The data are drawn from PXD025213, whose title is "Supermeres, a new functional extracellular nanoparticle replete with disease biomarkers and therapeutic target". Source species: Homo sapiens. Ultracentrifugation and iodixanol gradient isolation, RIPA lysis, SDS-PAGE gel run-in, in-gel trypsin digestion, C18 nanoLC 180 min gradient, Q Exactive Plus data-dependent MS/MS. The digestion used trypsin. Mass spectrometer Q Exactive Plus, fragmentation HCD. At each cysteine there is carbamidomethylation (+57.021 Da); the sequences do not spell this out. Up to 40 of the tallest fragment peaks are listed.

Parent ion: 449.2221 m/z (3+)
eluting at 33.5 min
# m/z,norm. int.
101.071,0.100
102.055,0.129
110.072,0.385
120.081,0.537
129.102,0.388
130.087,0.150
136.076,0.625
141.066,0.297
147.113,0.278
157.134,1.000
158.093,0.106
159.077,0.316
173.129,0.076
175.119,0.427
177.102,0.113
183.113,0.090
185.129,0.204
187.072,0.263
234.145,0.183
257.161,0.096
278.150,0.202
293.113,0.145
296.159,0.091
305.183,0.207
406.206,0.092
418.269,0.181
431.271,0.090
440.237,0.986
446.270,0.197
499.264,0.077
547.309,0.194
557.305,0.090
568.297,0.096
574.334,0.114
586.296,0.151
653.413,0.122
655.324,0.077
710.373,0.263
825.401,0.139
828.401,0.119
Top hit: AIEGFNQSSHQK
Posterior probability: 0.90
Error: +1.7 ppm
Intensity explained: 39%
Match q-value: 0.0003
Species: Homo sapiens
Neutral mass: 1344.644 Da
Ions assigned:
101.071 → imm Q
102.055 → imm E
110.072 → imm H
120.081 → imm F
129.102 → y1-H2O+
130.087 → y1-NH3+
147.113 → y1+
157.134 → a2+
185.129 → b2+
257.161 → y2-H2O+
296.159 → b3-H2O+
499.264 → y4+
586.296 → y5+
828.401 → y7+